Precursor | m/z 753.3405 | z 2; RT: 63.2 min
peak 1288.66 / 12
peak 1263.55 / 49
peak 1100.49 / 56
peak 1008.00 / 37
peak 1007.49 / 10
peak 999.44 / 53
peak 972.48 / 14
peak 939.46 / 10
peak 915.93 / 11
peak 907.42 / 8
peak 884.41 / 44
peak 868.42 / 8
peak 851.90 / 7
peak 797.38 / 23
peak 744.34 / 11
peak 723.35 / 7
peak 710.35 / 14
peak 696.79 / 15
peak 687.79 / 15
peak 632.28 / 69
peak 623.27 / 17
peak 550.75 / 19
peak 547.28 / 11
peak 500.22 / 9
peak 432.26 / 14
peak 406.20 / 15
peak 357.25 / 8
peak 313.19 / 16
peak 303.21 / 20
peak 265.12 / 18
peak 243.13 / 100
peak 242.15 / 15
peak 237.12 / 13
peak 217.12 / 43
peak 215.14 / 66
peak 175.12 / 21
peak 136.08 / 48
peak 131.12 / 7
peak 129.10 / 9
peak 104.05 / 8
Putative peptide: LEYTDSSYDEKR, probability 0.99
Modifications: none
Elemental formula: C64H96N16O26
Monoisotopic mass: 1504.6682 Da
Matched intensity: 74%
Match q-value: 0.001
Taxon: Mus musculus
Peak labels: 175.12 (y1+ +R) | 303.21 (y2+ +K) | 432.26 (y3+ +E) | 547.28 (y4+ +D) | 710.35 (y5+ +Y) | 797.38 (y6+ +S) | 884.41 (y7+ +S) | 999.44 (y8+ +D) | 500.22 (y8++) | 1100.49 (y9+ +T) | 550.75 (y9++) | 1263.55 (y10+ +Y) | 632.28 (y10++) | 243.13 (b2+ +LE) | 406.20 (b3+ +Y) | 623.27 (y10-H2O++) | 687.79 (y11-H2O++) | 215.14 (a2+) | 744.34 (precursor-H2O++) | 237.12 (internal-YT-CO) | 265.12 (internal-YT) | 136.08 (imm. Y)

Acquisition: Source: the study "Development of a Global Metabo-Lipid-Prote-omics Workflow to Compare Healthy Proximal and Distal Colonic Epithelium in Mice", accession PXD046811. The sample was obtained from Mus musculus. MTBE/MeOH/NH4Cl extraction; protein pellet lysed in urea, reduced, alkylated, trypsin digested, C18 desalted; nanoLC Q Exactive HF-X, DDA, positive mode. The sample: genotype: wild type; health: healthy. Proteolysis was carried out with trypsin. Fragmentation: HCD; instrument: Q Exactive HF-X.